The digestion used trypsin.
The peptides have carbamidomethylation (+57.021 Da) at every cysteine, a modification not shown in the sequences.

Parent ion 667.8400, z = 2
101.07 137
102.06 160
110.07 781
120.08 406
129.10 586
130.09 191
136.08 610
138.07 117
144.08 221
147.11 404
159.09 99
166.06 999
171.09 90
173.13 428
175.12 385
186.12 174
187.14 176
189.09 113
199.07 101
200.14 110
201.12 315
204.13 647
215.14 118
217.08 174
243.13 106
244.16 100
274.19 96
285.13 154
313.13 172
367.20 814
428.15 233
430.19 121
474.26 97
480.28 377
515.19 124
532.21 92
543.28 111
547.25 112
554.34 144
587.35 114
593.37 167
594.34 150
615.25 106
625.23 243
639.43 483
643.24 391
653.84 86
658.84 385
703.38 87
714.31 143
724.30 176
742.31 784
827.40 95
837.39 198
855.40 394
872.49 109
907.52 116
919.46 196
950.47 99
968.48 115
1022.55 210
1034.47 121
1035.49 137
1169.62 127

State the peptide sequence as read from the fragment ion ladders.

The uncharged mass of the precursor at m/z 667.8400 (2+) is 1333.665 Da.

From the C-terminus, the y series, with water plus one proton (19.018) as its origin:
y1 147.11: +128.09 = K
y2 204.13: +57.02 = G
y3 367.20: +163.07 = Y
y4 480.28: +113.08 = L/I
y5 593.37: +113.09 = L/I
y? 907.52: +314.15 = possibly Q + W (order not shown)
y? 1022.55: +115.03 = D
y? 1169.62: +147.07 = F
Last y -> MH+ (whole peptide): 165.05 = H with the terminal +27.99

The b series is read from the N-terminus and starts from a proton (1.007):
b1 166.06: +165.05 = H with the terminal +27.99
b2 313.13: +147.07 = F
b3 428.15: +115.02 = D
b4 515.19: +87.04 = S
b5 643.24: +128.05 = Q
b6 742.31: +99.07 = V
b7 855.40: +113.09 = L/I
b8 968.48: +113.08 = L/I
Difference between MH+ less water and the last b ion: 348.18 = an unresolved gap

matched_peptide = [Formyl]-HFDSQVIIYGK; calculated_mass = 1333.667 Da. Caveat: nothing in these steps tells L from I.

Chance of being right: 90%
Fragment annotation:
imm. Q 101.07
imm. H 110.07
imm. F 120.08
y1-H2O+ 129.10
y1-NH3+ 130.09
imm. Y 136.08
a1+ 138.07
y1+ 147.11
b1+ 166.06
y2-H2O+ 186.12
y2+ 204.13
a2+ 285.13
b2+ 313.13
y3+ 367.20
b3+ 428.15
int DSQV 430.19
y4+ 480.28
b4+ 515.19
y5+ 593.37
a5+ 615.25
b5-H2O+ 625.23
b5+ 643.24
precursor-H2O++ 658.84
b6-H2O+ 724.30
b6+ 742.31
a7+ 827.40
b7-H2O+ 837.39
b7+ 855.40
y8+ 907.52
b8-H2O+ 950.47
b8+ 968.48
y9+ 1022.55
y10+ 1169.62